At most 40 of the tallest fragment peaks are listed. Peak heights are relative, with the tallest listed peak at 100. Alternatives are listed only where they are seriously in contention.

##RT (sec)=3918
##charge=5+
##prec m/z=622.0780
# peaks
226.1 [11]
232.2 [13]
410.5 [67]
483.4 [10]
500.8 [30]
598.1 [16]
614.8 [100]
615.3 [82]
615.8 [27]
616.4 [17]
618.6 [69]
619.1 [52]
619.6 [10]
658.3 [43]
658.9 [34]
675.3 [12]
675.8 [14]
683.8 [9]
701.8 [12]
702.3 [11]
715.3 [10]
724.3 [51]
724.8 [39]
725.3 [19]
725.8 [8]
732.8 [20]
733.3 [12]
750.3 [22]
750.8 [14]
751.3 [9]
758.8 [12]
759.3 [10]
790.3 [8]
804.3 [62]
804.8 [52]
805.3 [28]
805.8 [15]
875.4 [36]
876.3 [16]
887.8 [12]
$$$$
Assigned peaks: y11^2 = 614.8 | precursor-18^5 = 618.6 | b13^2 = 804.3 | b12^2 = 724.3 | y12^2 = 658.3 | y8 = 875.4 | y14^3 = 500.8 | y14^2 = 750.3 | y8 13C = 876.3 | b15^3 = 598.1 | y2 = 232.2 | y13^2 = 701.8
Candidate: VDQDKDRDC[Carbamidomethyl]SLDC[Carbamidomethyl]PSSPQKPLC[Carbamidomethyl]ASDGR
ID confidence: probable
Mods: carbamidomethylation on C9, carbamidomethylation on C13 and carbamidomethylation on C22; Calculated monoisotopic mass: 3105.3550 Da; Precursor error: -0.4 ppm; Cleavages seen: 7 of 26; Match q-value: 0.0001; From protein: SPARC-related modular calcium-binding protein 2 (Smoc2, Q8CD91); Organism: Mus musculus; Order not fixed by the main ion series: V1-D12, P17-K19, P20-D25, G26-R27

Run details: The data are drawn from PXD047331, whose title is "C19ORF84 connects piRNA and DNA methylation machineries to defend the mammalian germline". This one is from Mus musculus. Peptides were produced with trypsin as the protease. Instrument = Orbitrap Fusion Lumos; fragmentation = HCD. Low-resolution MS/MS; allow 0.5 m/z on fragment masses.